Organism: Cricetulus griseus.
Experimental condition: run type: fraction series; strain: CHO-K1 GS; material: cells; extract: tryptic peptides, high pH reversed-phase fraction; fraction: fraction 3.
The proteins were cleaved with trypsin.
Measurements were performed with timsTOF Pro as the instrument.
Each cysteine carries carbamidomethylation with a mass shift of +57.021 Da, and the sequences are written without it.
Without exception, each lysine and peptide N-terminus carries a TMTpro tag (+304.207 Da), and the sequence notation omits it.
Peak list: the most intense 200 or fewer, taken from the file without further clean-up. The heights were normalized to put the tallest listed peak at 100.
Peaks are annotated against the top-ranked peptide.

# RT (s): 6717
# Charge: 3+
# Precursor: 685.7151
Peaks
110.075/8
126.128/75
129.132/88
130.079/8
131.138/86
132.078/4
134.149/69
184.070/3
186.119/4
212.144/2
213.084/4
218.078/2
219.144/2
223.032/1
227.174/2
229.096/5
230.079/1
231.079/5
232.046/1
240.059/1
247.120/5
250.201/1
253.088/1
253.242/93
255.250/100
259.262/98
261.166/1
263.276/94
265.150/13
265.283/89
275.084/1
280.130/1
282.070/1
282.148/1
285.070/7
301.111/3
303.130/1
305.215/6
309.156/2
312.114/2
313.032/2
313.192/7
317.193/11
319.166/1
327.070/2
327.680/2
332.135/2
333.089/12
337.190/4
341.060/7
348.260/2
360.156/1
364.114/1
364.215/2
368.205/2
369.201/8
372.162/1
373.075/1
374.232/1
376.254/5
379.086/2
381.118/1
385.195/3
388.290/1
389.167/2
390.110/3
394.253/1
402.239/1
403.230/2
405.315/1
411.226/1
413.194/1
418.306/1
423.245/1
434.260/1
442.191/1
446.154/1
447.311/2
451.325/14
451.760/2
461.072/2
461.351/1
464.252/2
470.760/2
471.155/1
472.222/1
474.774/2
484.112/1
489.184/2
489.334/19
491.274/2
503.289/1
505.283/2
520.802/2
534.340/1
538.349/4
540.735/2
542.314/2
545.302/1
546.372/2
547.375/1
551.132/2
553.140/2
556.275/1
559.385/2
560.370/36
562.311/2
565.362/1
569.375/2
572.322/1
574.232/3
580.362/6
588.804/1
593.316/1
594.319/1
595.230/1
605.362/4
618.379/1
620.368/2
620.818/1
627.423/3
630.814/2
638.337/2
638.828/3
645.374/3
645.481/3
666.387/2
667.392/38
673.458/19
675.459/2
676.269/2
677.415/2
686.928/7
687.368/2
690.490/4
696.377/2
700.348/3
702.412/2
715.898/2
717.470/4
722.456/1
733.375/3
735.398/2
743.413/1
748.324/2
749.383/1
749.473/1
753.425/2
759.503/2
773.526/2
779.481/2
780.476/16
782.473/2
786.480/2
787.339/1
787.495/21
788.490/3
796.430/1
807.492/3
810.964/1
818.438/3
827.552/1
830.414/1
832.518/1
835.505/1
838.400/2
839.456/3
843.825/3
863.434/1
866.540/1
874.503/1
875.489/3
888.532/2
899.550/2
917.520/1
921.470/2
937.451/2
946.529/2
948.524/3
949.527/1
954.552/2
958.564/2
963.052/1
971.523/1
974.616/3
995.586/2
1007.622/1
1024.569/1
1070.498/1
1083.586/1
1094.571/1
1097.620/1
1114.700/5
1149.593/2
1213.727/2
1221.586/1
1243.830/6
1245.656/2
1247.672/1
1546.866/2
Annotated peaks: 451.325 [y(1)+], 580.362 [y(2)+], 667.392 [y(3)+], 780.476 [y(4)+], 376.254 [b(1)+], 489.334 [b(2)+], 560.370 [b(3)+], 673.458 [b(4)+], 787.495 [b(5)+], 348.260 [a(1)+], 759.503 [a(5)+], 305.215 [tag ion], 126.128 [reporter], 129.132 [reporter], 131.138 [reporter], 134.149 [reporter]
Leading candidate: ALALNCDNVISEK
Confidence: 99%
Mods: only the fixed ones
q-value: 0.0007
Neutral mass: 2054.123 Da
Residues whose order the peaks leave open: C6-V9